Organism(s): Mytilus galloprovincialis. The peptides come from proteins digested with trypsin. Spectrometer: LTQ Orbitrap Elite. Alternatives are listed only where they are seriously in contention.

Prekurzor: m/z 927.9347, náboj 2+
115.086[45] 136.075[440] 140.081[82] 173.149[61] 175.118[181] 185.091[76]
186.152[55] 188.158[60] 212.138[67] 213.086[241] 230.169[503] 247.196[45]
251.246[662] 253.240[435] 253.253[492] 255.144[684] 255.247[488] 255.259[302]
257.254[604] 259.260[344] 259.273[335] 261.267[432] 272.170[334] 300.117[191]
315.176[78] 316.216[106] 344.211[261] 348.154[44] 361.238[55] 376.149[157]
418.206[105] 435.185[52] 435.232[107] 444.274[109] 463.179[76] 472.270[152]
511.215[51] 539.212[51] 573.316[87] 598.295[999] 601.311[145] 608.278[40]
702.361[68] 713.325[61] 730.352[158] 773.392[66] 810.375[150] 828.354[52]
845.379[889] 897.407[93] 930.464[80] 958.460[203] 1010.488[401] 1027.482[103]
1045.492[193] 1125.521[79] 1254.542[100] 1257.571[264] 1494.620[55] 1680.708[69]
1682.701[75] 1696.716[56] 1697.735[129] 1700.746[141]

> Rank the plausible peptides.
- (tmt)-NQEEDISPDYYPR	firm, 99%

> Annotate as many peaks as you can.
y1 at 175.12, y2 at 272.17, y3 at 435.23, y4 at 598.30, y5 at 713.33, y6 at 810.38, y7 at 897.41, y8 at 1010.49, y9 at 1125.52, b1 at 344.21, b2 at 472.27, b3 at 601.31, b4 at 730.35, b5 at 845.38, b6 at 958.46, b7 at 1045.49, b9 at 1257.57, y2-NH3 at 255.14, y3-NH3 at 418.21, y12-NH3 at 1494.62, b5-NH3 at 828.35, b7-H2O at 1027.48, a1 at 316.22, a2 at 444.27, a3 at 573.32, a4 at 702.36, a6 at 930.46, internal SP at 185.09, internal PD at 213.09, internal SPD at 300.12, internal PDY at 376.15, internal SPDY at 463.18, internal PDYY at 539.21, imm. Y at 136.08, cleaved tag at 230.17

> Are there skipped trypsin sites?
Zero missed sites.